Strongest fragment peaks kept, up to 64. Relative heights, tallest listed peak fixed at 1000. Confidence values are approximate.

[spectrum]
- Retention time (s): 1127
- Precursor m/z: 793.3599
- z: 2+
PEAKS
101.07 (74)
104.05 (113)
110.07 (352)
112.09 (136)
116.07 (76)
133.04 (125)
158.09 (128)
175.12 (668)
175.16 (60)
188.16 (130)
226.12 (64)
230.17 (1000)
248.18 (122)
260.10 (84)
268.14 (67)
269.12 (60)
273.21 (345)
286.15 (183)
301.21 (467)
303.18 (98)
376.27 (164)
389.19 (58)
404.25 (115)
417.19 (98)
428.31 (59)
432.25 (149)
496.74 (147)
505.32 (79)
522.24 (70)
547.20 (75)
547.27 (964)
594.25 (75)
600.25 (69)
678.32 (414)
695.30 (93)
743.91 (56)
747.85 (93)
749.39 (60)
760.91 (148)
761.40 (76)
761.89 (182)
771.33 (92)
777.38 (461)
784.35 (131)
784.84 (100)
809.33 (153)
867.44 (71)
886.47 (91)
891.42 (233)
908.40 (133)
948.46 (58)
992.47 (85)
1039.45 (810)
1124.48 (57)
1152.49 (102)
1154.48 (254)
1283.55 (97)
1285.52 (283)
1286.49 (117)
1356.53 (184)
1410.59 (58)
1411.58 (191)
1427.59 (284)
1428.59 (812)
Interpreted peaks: 175.12 = y(1) +R, 303.18 = y(2) +Q, 594.25 = y(4) +C[Carbamidomethyl]M, 695.30 = y(5) +T, 809.33 = y(6) +N, 908.40 = y(7) +V, 1039.45 = y(8) +M, 1154.48 = y(9) +D, 1285.52 = y(10) +M, 301.21 = b(1) +[TMT6plex]-A, 432.25 = b(2) +M, 547.27 = b(3) +D, 678.32 = b(4) +M, 777.38 = b(5) +V, 891.42 = b(6) +N, 992.47 = b(7) +T, 1152.49 = b(8) +C[Carbamidomethyl], 1283.55 = b(9) +M, 1411.58 = b(10) +Q, 158.09 = y(1)-NH3, 286.15 = y(2)-NH3, 417.19 = y(3)-NH3, 273.21 = a(1), 404.25 = a(2), 749.39 = a(5), 784.35 = p-H2O 2+, 784.84 = p-NH3 2+, 260.10 = internal-MQ, 101.07 = immonium Q, 104.05 = immonium M, 112.09 = immonium R-NH3, 133.04 = immonium C(cam), 230.17 = tag ion
Proposed peptides:
  [TMT6plex]-AMDMVNTC[Carbamidomethyl]MQR | 99%
PTMs: a TMT 6/10/11-plex tag on the N-terminus and carbamidomethylation on C8
Formula: C59[13C]4H109N18[15N]O20S4
Precursor mass error: -2.0 ppm
Share of listed intensity explained: 68%
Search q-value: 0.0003
Protein match: FYVE, RhoGEF and PH domain containing 3 (FGD3, A0A1D5NVP9)
Position in protein: 468-478
Neutral mass: 1584.705 Da
Residues the ladder does not order: none

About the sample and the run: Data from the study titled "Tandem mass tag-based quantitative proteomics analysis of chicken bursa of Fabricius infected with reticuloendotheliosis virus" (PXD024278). Biological source: Gallus gallus. Recorded for this sample: strain: specific-pathogen-free chicken; material: bursa of Fabricius; fraction: 5. The protein sample was treated with trypsin for digestion. Instrument used: Q Exactive Plus. Fragmentation used: HCD.